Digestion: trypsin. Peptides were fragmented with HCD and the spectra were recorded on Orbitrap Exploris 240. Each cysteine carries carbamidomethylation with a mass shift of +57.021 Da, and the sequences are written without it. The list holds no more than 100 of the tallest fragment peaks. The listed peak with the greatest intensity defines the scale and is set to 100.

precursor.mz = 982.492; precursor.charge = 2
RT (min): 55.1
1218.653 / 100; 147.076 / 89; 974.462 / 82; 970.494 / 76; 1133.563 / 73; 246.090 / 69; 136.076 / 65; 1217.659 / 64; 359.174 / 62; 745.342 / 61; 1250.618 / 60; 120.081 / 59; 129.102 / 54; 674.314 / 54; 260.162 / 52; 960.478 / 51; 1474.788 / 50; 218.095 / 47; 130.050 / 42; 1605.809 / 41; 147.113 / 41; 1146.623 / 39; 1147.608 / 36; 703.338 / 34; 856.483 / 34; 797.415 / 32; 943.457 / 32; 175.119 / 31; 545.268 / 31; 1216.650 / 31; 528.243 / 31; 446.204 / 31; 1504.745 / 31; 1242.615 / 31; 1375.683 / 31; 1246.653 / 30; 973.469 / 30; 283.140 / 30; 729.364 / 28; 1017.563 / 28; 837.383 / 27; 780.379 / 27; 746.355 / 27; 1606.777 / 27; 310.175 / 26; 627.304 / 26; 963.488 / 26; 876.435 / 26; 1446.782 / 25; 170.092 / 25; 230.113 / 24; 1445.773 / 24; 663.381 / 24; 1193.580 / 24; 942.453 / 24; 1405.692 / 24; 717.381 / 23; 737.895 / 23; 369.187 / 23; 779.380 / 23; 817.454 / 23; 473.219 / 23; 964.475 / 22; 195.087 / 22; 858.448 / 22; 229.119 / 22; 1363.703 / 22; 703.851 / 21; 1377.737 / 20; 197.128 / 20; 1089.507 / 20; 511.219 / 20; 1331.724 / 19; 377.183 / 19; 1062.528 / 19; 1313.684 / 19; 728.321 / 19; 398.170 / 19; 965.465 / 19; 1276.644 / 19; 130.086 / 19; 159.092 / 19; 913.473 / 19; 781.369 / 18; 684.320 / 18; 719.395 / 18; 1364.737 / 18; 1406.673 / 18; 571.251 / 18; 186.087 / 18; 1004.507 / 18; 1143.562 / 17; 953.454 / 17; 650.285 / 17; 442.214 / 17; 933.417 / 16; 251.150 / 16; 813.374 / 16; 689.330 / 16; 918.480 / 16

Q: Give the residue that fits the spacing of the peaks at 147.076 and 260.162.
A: Between the peaks lies a gap of 113.086, matching leucine or isoleucine (L/I), for which the residue mass is 113.084.

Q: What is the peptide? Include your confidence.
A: LDNGQVGLYPANYVEAIQ
Probability: 99%

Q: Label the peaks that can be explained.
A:
y1: 147.076
immonium Y: 136.076
internal PANYVE: 674.314
y2: 260.162
b9: 960.478
y1-NH3: 130.050
b8: 797.415
b9-NH3: 943.457
internal PANYV: 545.268
b5: 528.243
internal YPAN: 446.204
b14: 1504.745
b12: 1242.615
internal PAN: 283.140
b6: 627.304
b13: 1405.692
b2: 229.119
b5-NH3: 511.219
internal NYV: 377.183
y9: 1004.507

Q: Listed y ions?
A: y1, y2 and y9.

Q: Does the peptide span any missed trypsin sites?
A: Missed sites: 0.

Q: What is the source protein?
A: Protein kinase C and casein kinase substrate in neurons protein 2 (PACSIN2, Q9UNF0), residues 469 to 486.